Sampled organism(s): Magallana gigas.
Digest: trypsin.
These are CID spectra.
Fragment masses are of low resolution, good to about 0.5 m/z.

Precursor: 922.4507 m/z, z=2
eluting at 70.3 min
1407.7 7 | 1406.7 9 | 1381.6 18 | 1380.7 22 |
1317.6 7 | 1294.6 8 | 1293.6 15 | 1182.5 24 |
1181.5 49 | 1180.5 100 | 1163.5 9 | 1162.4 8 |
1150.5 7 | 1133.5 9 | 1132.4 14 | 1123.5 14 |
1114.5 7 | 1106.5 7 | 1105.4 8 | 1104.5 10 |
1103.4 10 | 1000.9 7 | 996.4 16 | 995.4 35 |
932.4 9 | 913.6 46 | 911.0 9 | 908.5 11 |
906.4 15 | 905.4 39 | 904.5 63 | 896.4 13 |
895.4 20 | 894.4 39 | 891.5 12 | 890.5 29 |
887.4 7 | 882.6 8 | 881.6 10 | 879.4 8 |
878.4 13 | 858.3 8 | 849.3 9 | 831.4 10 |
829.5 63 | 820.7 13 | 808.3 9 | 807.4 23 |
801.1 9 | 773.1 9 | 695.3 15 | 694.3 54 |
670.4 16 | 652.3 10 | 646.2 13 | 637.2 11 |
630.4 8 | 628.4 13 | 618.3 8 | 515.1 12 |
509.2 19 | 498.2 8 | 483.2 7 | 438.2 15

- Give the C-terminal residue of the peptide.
  Lysine, written K.

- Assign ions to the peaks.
  438.2 -> y4, 509.2 -> y5 +A, 637.2 -> y6 +Q, 694.3 -> y7 +G, 807.4 -> y8 +L, 894.4 -> y9 +S, 995.4 -> y10 +T, 498.2 -> y10²⁺, 1123.5 -> y11 +Q, 1180.5 -> y12 +G, 1293.6 -> y13 +I, 1380.7 -> y14 +S, 829.5 -> y17²⁺ +GGY, 849.3 -> b9, 1150.5 -> b12 +TSL, 1406.7 -> b15 +GQA, 1163.5 -> y12-NH3, 646.2 -> b7-H2O, 831.4 -> b9-H2O, 932.4 -> b10-H2O, 1132.4 -> b12-H2O, 1317.6 -> b14-H2O, 913.6 -> precursor-H2O²⁺, 695.3 -> y7 isotope, 808.3 -> y8 isotope, 895.4 -> y9 isotope, 996.4 -> y10 isotope, 1181.5 -> y12 isotope, 1294.6 -> y13 isotope, 1381.6 -> y14 isotope, 1407.7 -> b15 isotope

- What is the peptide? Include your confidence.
  - SVGGYSIGQTSLGQASM(+15.99)GK, highly likely

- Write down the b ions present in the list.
  b9, b12 and b15.

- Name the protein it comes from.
  Uncharacterized protein (A0A8W8MZI8), residues 252 to 270; number of other genes with the same peptide: 2.

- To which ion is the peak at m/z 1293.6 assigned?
  Assignment for m/z 1293.6: y13, i.e. the last 13 residues (IGQTSLGQASMGK), charge 1+.

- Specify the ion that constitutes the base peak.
  You are looking at y12 at m/z 1180.5, which corresponds to the last 12 residues (GQTSLGQASMGK), charge 1+.